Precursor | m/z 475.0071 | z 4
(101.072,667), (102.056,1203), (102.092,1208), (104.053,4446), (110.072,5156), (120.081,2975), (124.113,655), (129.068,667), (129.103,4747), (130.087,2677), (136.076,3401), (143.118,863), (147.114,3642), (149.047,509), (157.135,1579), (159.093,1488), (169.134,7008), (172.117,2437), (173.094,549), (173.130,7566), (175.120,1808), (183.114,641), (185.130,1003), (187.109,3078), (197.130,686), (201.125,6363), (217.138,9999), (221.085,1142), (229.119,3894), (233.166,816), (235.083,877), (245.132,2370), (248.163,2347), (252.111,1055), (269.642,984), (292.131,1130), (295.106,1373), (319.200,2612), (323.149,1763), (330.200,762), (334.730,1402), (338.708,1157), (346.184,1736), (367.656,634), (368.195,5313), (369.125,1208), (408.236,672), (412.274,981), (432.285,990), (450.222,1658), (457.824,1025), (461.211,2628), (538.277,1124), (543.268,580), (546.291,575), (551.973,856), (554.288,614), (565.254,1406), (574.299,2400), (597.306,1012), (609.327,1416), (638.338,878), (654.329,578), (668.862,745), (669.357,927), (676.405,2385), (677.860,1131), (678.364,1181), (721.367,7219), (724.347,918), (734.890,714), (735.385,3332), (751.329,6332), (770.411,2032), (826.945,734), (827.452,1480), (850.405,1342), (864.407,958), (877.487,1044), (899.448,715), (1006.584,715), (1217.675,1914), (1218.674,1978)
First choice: IMLANHPDKGGSPFLATK
Reliability: firm
Mods: none | Chemical formula: C85H137N23O24S | Precursor error: +3.4 ppm | Share of listed intensity explained: 37% | Bonds covered: 11 of 17 | Protein: Mitochondrial import inner membrane translocase subunit TIM14 (PAM18, Q07914) | Position in protein: 136-153 | Protein's organism: Saccharomyces cerevisiae | Precursor neutral mass: 1895.999 Da | Stretches of unproven order: I1-M2, P7-K9, G10-S12, P13-F14
Fragment assignments: a2 = 217.14 | immonium H = 110.07 | y1-H2O = 129.10 | immonium M = 104.05 | y1 = 147.11 | immonium F = 120.08 | y1-NH3 = 130.09 | y3 = 319.20 | y6 = 676.41 | b2 = 245.13 | y2 = 248.16 | y15^2 = 770.41 | y12+i = 1218.67 | y12 = 1217.68 | int. ANH = 323.15 | y12^2 = 609.33 | y13^2+i = 678.36 | y6^2 = 338.71 | y13^2 = 677.86 | y9 = 877.49 | y4 = 432.29 | y13-NH3^2 = 669.36 | y6-NH3^2 = 330.20 | y13-H2O^2 = 668.86 | y16^2 = 826.95 | y14^2 = 734.89

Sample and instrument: Organism: Saccharomyces cerevisiae. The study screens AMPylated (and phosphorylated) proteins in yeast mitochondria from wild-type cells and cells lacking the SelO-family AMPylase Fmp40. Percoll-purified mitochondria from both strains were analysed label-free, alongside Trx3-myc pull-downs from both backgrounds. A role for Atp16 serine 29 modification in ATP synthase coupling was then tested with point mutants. The sample: material: mitochondria; genotype: fmp40 deletion; method: Orbitrap Exploris 480, DDA positive mode. Proteins were cut into peptides with trypsin. Precursor fragmentation: HCD.